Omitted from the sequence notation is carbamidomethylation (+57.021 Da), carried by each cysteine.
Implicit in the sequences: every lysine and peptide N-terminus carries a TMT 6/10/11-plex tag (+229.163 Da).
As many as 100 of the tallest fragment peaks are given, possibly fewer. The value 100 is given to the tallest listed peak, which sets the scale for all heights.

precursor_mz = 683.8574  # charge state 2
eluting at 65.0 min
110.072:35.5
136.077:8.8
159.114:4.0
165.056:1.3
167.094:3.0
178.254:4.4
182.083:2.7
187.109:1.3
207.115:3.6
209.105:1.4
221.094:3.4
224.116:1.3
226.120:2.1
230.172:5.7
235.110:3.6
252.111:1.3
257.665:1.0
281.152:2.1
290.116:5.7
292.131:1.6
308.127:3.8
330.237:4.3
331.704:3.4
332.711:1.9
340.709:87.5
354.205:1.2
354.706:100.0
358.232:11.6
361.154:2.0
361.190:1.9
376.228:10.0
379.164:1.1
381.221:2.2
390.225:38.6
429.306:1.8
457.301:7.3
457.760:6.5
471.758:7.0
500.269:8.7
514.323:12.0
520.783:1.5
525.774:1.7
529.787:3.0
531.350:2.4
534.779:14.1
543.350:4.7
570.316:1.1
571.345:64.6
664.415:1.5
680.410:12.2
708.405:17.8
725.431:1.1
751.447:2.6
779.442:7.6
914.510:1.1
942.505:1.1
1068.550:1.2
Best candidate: QVGGHAYGSVY
Reliability: 99%
Formula: C59[13C]4H92N15[15N]O18
Calculated mass: 1365.6880 Da
Error: +9.0 ppm
Intensity explained: 74%
Bonds covered: 10 of 10
Source protein: Iron-sulfur cluster binding protein (Dhaf_3260, B8G1M6)
Residues: 327-337
Neutral mass: 1365.700 Da
Residues the ladder does not order: none
Peak annotations:
m/z 110.07: Imm-H
m/z 136.08: Imm-Y
m/z 159.11: internal SV-CO
m/z 182.08: y1+
m/z 187.11: internal SV
m/z 207.12: internal AY-CO
m/z 209.11: internal HA
m/z 221.09: internal YG
m/z 230.17: intact tag
m/z 235.11: internal AY
m/z 252.11: internal GGH
m/z 281.15: y2+
m/z 290.12: internal YGS-H2O
m/z 292.13: internal AYG
m/z 308.13: internal YGS
m/z 330.24: a1+
m/z 354.71: b5++
m/z 358.23: b1+
m/z 379.16: internal AYGS
m/z 381.22: b6-H2O++
m/z 390.23: b6++
m/z 429.31: a2+
m/z 457.30: b2+
m/z 471.76: b7++
m/z 500.27: b8++
m/z 514.32: b3+
m/z 534.78: b9-H2O++
m/z 543.35: a4+
m/z 571.35: b4+
m/z 680.41: a5+
m/z 708.41: b5+
m/z 751.45: a6+
m/z 779.44: b6+
m/z 914.51: a7+
m/z 942.51: b7+
m/z 1068.55: b9-H2O+

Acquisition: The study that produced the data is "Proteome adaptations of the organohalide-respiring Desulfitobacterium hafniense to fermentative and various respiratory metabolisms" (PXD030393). The sample was obtained from Desulfitobacterium hafniense DCB-2. Sample conditions: strain: DCB-2; material: cells; extract: OFF-Gel peptide fraction; fraction: 09. Protein cleavage by trypsin. Instrument: Orbitrap Fusion Lumos; fragmentation: HCD.